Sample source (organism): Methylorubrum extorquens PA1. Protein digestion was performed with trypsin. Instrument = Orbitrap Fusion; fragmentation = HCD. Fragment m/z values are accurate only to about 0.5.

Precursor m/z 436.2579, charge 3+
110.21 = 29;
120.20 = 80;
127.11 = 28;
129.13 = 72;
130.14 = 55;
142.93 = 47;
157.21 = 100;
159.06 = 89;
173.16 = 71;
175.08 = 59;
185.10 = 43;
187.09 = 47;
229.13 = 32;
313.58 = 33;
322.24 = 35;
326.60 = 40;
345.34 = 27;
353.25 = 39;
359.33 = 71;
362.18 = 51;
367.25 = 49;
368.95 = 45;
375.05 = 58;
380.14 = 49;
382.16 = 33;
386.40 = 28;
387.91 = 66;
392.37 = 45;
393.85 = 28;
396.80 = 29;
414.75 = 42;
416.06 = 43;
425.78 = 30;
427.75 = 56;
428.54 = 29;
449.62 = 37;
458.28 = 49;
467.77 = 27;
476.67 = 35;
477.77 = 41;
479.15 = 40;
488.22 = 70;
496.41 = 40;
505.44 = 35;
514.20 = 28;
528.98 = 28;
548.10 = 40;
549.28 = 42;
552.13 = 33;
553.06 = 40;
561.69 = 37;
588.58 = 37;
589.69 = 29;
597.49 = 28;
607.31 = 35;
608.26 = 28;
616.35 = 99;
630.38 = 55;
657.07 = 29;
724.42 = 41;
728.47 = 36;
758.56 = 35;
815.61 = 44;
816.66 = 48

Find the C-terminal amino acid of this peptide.
That is arginine (R).

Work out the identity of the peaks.
110.21  imm H
175.08  y1
185.10  b2
345.34  b8-H2O^2
359.33  y3
458.28  y4
467.77  y10-H2O^2
476.67  y10^2
505.44  y11^2
597.49  y13^2
728.47  y8

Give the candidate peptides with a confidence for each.
* LAIGHSAGAAVLAR 99%

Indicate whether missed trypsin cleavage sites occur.
Zero.

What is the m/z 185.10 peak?
Ion b2 is the peak at m/z 185.10: the first 2 residues (LA), charge 1+.

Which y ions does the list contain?
y1, y3, y4, y8, y10, y11 and y13.